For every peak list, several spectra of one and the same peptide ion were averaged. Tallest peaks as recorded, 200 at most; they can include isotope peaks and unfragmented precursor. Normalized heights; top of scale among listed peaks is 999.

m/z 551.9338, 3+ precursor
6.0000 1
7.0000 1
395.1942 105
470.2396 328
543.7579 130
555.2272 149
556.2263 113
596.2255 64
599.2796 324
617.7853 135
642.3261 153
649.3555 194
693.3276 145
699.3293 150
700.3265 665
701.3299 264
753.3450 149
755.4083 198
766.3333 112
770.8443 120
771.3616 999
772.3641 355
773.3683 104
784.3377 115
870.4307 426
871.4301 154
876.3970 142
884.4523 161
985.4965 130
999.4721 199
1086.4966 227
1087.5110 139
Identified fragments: 470.24 [y4]; 543.76 [y10^2]; 599.28 [y5]; 700.33 [y6]; 701.33 [y6 13C]; 753.35 [y7-H2O]; 766.33 [b7-H2O]; 770.84 [y14^2]; 771.36 [y7]; 772.36 [y7 13C]; 773.37 [y7 13C2]; 784.34 [b7]; 870.43 [y8]; 871.43 [y8 13C]; 999.47 [y9]; 1086.50 [y10]; 1087.51 [y10 13C]
Matches:
* LGSYFSEVATESAHR	confident
Modified residues: none
Matched intensity: 72%

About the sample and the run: Taxon: Zea mays. Peptides were fragmented with CID.